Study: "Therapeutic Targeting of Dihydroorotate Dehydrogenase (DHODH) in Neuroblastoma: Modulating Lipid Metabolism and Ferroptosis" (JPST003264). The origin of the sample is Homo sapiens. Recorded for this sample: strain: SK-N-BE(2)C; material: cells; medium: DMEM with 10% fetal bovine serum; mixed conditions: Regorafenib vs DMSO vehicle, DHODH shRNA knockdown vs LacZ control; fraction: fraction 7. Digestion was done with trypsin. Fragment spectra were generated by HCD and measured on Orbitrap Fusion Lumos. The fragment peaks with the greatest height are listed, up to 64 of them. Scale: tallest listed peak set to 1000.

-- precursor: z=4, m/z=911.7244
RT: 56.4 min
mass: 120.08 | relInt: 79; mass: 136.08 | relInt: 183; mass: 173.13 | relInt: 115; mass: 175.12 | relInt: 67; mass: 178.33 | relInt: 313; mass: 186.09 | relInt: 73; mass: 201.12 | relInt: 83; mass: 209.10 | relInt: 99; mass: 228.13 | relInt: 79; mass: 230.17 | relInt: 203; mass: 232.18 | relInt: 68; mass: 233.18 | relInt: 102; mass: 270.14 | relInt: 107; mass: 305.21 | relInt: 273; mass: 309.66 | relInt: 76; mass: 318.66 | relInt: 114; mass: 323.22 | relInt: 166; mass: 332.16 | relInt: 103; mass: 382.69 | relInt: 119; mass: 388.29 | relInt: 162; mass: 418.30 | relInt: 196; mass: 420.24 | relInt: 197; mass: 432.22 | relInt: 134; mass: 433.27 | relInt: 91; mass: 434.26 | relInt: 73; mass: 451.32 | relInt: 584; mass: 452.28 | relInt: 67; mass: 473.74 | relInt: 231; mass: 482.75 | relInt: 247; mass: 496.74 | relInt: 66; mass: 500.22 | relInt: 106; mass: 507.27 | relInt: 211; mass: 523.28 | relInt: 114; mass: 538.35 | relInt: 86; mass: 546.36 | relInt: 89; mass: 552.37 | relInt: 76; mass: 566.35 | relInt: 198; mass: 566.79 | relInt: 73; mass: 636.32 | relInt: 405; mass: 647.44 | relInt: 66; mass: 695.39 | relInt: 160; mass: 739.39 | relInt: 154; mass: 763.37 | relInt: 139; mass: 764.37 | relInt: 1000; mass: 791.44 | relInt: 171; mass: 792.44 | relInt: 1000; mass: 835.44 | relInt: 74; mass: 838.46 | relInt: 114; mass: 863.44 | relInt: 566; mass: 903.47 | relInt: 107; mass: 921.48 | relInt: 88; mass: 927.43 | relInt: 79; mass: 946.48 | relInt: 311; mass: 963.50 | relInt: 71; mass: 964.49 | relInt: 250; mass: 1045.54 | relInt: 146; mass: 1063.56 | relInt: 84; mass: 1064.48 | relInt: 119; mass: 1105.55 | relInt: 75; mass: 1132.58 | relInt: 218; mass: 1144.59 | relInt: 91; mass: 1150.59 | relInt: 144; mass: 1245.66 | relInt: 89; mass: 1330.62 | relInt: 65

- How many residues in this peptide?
  It has 28 residues.

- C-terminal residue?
  Lysine [K].

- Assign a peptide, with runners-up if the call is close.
  [+304.2071]-DSEQVTVSLQNLGIHAGAYHANLEPEDK[+304.2071]
Match confidence: very strong, 99%

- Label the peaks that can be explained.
  136.08 [immonium Y]; 173.13 [internal-VT-28]; 186.09 [internal-AN]; 201.12 [internal-VT]; 209.10 [internal-HA]; 228.13 [internal-QV]; 305.21 [whole tag]; 420.24 [b_1]; 451.32 [y_1]; 507.27 [b_2]; 566.35 [y_2]; 636.32 [b_3]; 695.39 [y_3]; 764.37 [b_4]; 792.44 [y_4]; 835.44 [a_5]; 863.44 [b_5]; 903.47 [y_5-18]; 921.48 [y_5]; 946.48 [b_6-18]; 964.49 [b_6]; 1045.54 [b_7-18]; 1063.56 [b_7]; 1132.58 [b_8-18]; 1144.59 [b_19^2]; 1150.59 [b_8]; 1245.66 [b_9-18]

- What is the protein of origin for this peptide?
  ATP-dependent DNA helicase Q1 (RECQL, P46063), residues 326 to 353.